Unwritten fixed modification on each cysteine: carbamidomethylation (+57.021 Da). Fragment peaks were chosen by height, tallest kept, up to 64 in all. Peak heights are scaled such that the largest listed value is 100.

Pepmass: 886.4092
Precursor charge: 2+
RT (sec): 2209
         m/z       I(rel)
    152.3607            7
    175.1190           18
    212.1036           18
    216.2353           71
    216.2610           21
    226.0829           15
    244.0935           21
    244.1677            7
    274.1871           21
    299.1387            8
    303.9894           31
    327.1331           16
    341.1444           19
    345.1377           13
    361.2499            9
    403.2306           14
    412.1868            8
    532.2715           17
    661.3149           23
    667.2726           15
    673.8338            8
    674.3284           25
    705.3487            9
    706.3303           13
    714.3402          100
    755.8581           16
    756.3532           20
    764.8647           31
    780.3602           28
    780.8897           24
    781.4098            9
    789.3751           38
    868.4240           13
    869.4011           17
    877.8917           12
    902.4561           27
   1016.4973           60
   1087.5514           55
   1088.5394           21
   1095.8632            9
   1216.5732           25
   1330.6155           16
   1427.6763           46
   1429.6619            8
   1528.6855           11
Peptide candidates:
1) ENTPNEANLQEEEVR - near certain, 99%
Mods: none
Theoretical neutral mass: 1770.8020 Da
Cleavages seen: 12 of 14
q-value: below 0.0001
Protein: RNA binding protein, mRNA processing factor (RBPMS, A0AAA9SL39)
Residues: 301-315
Neutral mass: 1770.804 Da
Residues the ladder does not order: E1-N2, E6-A7
Ions assigned: 714.3402 = y12++, 1016.4973 = y8, 1427.6763 = y12, 789.3751 = y6, 764.8647 = y13++, 902.4561 = y7, 1216.5732 = y10, 661.3149 = y5, 244.0935 = b2, 274.1871 = y2, 756.3532 = y13-NH3++, 341.1444 = internal-PNE, 212.1036 = internal-PN, 175.1190 = y1, 532.2715 = y4, 755.8581 = y13-H2O++, 1330.6155 = y11, 327.1331 = b3-H2O, 226.0829 = b2-H2O, 667.2726 = b6-H2O, 403.2306 = y3, 345.1377 = b3, 877.8917 = precursor-NH3++

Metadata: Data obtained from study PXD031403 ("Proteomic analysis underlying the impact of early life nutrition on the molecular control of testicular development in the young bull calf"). The sample comes from Bos taurus. Experimental condition: material: testes parenchyma. Proteolysis: trypsin. MS instrument: Q Exactive | fragmentation: HCD.